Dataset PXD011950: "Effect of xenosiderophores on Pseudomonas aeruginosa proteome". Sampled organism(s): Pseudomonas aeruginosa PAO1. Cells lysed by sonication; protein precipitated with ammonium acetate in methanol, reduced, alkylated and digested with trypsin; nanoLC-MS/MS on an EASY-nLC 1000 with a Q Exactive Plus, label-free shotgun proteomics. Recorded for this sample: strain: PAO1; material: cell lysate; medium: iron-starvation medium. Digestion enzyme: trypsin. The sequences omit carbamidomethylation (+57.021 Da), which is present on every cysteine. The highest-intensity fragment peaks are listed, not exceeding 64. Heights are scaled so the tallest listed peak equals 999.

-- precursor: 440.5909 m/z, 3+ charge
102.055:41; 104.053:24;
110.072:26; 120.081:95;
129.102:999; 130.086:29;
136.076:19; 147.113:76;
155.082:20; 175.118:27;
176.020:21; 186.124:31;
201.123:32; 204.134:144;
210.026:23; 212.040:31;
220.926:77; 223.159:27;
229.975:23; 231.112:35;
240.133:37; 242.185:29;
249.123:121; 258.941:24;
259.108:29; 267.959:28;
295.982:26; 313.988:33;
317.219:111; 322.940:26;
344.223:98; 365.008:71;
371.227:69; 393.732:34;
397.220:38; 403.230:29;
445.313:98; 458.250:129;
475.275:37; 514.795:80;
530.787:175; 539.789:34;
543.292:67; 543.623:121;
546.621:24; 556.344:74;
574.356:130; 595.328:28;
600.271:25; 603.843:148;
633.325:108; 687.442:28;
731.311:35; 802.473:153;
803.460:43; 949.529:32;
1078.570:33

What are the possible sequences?
LKEFDLEKLGK
Estimated confidence: almost certain
Close rivals: -

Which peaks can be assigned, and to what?
- 129.10: y1-H2O+
- 530.79: y9-H2O++
- 802.47: y7+
- 603.84: y10++
- 204.13: y2+
- 574.36: y5+
- 317.22: y3+
- 633.33: b5+
- 445.31: y4+
- 344.22: y6++
- 120.08: imm(F)
- 147.11: y1+
- 556.34: y5-H2O+
- 371.23: b3+
- 102.06: imm(E)
- 475.28: y8++
- 539.79: y9++
- 1078.57: y9+
- 949.53: y8+
- 186.12: y2-H2O+
- 130.09: y1-NH3+
- 242.19: b2+
- 595.33: y10-NH3++
- 687.44: y6+
- 223.16: y4++